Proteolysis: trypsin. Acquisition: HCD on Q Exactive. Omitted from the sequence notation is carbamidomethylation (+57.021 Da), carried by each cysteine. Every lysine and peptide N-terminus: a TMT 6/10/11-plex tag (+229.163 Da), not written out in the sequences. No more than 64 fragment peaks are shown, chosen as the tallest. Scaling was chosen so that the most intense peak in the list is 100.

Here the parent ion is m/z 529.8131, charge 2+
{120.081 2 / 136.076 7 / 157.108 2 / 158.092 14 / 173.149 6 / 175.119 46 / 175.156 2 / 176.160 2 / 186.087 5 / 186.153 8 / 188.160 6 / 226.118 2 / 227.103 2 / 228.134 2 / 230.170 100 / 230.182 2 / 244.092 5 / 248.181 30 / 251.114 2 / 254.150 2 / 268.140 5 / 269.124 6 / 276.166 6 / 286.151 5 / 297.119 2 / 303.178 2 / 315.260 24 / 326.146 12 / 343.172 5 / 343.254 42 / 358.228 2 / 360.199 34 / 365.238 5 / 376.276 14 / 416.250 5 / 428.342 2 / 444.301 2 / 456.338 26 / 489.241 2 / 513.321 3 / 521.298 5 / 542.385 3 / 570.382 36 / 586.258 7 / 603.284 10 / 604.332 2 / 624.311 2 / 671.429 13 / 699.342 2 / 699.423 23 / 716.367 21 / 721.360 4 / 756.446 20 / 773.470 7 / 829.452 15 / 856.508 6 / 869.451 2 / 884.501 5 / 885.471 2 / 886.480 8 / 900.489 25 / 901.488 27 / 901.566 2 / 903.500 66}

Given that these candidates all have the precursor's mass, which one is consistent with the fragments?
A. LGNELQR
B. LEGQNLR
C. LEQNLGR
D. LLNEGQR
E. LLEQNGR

LLNEGQR, candidate D. Compare the matched b and y ions: 6 for A, 4 for B, 4 for C, 12 for D and 6 for E.

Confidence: high, 99%
Assignments: intact tag (230.17); y1 (175.12); b1 (343.25); b3 (570.38); y3 (360.20); b2 (456.34); a1 (315.26); b4 (699.42); y6 (716.37); b5 (756.45); y1-17 (158.09); a4 (671.43); y5 (603.28); y5-17 (586.26); a6 (856.51); y3-17 (343.17); internal-NE (244.09); b6 (884.50); y2-17 (286.15); internal-GQ (186.09); parent-17^2+ (521.30); a3 (542.39); internal-LN (228.13); a2 (428.34); y4 (489.24); y6-17 (699.34); y1-18 (157.11); y2 (303.18)